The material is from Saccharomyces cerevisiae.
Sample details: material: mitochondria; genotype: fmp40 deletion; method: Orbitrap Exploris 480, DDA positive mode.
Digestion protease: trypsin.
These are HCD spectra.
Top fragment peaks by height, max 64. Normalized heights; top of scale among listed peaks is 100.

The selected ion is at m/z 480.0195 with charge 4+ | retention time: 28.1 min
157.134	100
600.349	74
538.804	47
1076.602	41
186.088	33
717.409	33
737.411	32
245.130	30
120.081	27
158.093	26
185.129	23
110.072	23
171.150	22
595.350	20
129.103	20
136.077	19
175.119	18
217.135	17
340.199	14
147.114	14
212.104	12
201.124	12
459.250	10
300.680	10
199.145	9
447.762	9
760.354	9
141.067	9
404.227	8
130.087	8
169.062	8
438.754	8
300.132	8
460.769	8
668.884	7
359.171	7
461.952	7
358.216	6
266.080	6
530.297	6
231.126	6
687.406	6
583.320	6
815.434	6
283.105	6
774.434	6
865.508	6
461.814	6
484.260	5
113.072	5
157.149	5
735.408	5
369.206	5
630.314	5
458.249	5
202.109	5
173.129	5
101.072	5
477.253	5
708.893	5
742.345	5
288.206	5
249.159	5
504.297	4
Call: AINANPFLPNKHPVTQR [0.99]
Molecular formula: C86H137N27O23
Precursor error: +5.6 ppm
Backbone bonds with an ion: 11 of 16
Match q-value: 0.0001
Organism: Saccharomyces cerevisiae
Explained peaks:
101.072,immonium Q
110.072,immonium H
120.081,immonium F
157.134,a2+
158.093,y1-NH3+
173.129,int(VT-CO)
175.119,y1+
185.129,b2+
186.088,int(NA)
201.124,int(VT)
212.104,int(NP)
217.135,int(PF-CO)
245.130,int(PF)
300.132,int(NAN)
300.680,y5++
340.199,int(PNK)
358.216,int(PFL)
359.171,int(NPF)
369.206,y6++
404.227,y3+
484.260,b5+
530.297,y9-NH3++
538.804,y9++
583.320,y5-NH3+
595.350,y10++
600.349,y5+
668.884,y11++
708.893,y12-NH3++
717.409,y12++
737.411,y6+
774.434,y13++
865.508,y7+
1076.602,y9+